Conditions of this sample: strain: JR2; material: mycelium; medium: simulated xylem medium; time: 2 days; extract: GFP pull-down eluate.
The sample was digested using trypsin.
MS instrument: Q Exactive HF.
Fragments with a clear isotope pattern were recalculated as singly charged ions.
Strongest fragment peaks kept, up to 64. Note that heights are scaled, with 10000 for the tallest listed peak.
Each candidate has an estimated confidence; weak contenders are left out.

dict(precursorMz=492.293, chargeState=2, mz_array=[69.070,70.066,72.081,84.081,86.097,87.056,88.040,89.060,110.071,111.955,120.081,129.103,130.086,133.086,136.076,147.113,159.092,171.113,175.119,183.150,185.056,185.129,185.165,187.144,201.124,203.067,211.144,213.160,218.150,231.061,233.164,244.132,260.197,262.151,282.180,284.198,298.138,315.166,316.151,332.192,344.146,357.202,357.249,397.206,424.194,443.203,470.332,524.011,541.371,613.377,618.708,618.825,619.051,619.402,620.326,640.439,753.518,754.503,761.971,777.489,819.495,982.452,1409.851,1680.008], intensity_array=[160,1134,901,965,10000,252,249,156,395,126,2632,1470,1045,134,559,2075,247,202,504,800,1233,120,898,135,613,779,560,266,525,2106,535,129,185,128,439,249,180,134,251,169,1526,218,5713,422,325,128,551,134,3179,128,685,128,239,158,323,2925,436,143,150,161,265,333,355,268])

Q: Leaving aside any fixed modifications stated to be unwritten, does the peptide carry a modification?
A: No modification to report.

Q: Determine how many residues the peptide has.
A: Its length is 9 residues.

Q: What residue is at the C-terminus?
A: Lysine, K.

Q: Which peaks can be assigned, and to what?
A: 70.066 (immonium P), 72.081 (immonium V), 84.081 (immonium K-NH3), 86.097 (immonium L/I), 88.040 (a1+), 129.103 (y1-H2O+), 130.086 (y1-NH3+), 147.113 (y1+), 171.113 (int VA), 183.150 (int LP-CO), 185.129 (int AL), 185.165 (int LV-CO), 203.067 (a2+), 211.144 (int LP), 213.160 (int LV), 231.061 (b2+), 260.197 (y2+), 282.180 (int ALP), 284.198 (int LVA), 316.151 (a3+), 344.146 (b3+), 357.249 (y3+), 470.332 (y4+), 541.371 (y5+), 640.439 (y6+), 753.518 (y7+)

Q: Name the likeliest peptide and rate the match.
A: DDLVALPIK (confidence 0.99)

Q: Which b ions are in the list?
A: b2 and b3.

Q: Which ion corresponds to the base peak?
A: m/z 86.097 is immonium L/I: the immonium ion of leucine or isoleucine.